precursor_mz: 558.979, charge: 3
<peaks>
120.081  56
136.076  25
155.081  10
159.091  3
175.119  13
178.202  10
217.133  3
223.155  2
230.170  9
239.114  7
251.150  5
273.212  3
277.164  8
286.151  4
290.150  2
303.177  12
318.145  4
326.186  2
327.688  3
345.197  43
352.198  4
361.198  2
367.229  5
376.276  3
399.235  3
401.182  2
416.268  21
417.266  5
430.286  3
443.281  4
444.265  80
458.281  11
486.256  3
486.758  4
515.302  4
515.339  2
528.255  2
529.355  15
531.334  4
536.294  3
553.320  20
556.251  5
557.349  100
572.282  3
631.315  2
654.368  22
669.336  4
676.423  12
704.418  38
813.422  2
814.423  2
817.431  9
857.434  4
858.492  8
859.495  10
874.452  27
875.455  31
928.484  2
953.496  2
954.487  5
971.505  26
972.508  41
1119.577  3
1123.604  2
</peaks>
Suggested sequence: [TMT6plex]-DVLFPGYTHLQR
Probability: 0.99
Mods: a TMT 6/10/11-plex tag on the N-terminus
Calculated mass: 1673.9092 Da
Backbone bonds with an ion: 10 of 11
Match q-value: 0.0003
Source protein: Argininosuccinate lyase (Asl, Q91YI0)
Location: 152-163
Species: Mus musculus
Assigned peaks: {"imm(F)": 120.081, "imm(Y)": 136.076, "int PG": 155.081, "y1": 175.119, "int HL-CO": 223.155, "tag ion": 230.170, "int TH": 239.114, "int HL": 251.150, "y4²⁺": 277.164, "y2-NH3": 286.151, "y2": 303.177, "int PGY": 318.145, "y5²⁺": 327.688, "b1": 345.197, "int THL": 352.198, "y3-NH3": 399.235, "b2": 444.265, "y8²⁺": 486.256, "y8²⁺+i": 486.758, "a3": 529.355, "y4-NH3": 536.294, "y4": 553.320, "int PGYTH": 556.251, "b3": 557.349, "y5": 654.368, "int PGYTHL": 669.336, "a4": 676.423, "b4": 704.418, "y6": 817.431, "y7-NH3": 857.434, "b6": 858.492, "y7": 874.452, "y8-H2O": 953.496, "y8-NH3": 954.487, "y8": 971.505}

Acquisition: The analysed material came from Mus musculus. Sample details: run type: fraction series; material: liver; genotype: Hlcs floxed; time: 24 h fasted; tmt mix: eGFP-injected control and iCre-injected Hlcs liver knockout; fraction: 9. Digestion of the proteins employed trypsin. The fragmentation method was HCD, and the measurements were made on Orbitrap Fusion Lumos.